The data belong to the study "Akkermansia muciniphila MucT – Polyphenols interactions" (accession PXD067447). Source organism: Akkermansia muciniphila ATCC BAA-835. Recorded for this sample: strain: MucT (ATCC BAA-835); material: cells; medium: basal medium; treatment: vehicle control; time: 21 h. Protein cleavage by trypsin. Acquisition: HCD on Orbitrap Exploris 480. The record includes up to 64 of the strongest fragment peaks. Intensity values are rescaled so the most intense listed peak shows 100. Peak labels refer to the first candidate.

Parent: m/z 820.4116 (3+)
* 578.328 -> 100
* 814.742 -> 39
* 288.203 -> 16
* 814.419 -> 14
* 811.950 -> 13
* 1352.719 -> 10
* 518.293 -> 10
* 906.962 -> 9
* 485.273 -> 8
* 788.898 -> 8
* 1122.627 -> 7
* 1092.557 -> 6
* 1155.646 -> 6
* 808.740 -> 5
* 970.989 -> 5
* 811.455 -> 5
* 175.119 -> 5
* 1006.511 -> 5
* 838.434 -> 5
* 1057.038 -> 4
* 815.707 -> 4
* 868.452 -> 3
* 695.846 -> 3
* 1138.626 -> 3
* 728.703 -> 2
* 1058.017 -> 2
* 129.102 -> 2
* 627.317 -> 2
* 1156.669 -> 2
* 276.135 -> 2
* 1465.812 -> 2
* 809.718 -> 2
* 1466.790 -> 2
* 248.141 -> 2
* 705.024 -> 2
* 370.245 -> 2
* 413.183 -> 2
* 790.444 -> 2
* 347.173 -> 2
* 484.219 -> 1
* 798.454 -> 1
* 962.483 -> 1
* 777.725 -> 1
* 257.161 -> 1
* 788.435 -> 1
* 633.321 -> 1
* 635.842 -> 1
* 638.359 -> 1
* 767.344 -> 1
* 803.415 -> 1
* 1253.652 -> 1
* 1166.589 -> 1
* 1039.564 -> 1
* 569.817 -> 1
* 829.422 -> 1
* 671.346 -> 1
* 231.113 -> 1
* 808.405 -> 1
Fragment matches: {"y1 +R": 175.119, "y11++": 627.317, "y12++ +H": 695.846, "y14++ +SV": 788.898, "y15++ +V": 838.434, "y16++ +H": 906.962, "y17++ +Q": 970.989, "y18++ +A": 1006.511, "y19++ +T": 1057.038, "y19+++": 705.024, "y20++ +A": 1092.557, "y20+++": 728.703, "y21+++ +F": 777.725, "b2 +QF": 276.135, "b3 +A": 347.173, "y15-H2O++": 829.422, "y17-NH3++": 962.483, "b7-NH3": 767.344, "a2": 248.141, "parent-NH3+++": 814.742}
Plausible peptides:
* QFATAQHVSVHGYNGRETLTSR (probable, 90%)
Modifications: none; Elemental formula: C105H163N35O34; Calculated mass: 2458.2102 Da; Precursor mass error: +1.1 ppm; Share of listed intensity explained: 31%; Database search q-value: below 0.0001; Species: Akkermansia muciniphila
Probable co-eluting peptide: AGKIDPVIGRDTEIR, 2+, precursor 820.46. Ions: b3 257.161, y2 288.203, b4 370.245, b5 485.273, y4 518.293, y5 633.321, b11 1122.627, y10 1155.646, b13 1352.719, b14 1465.812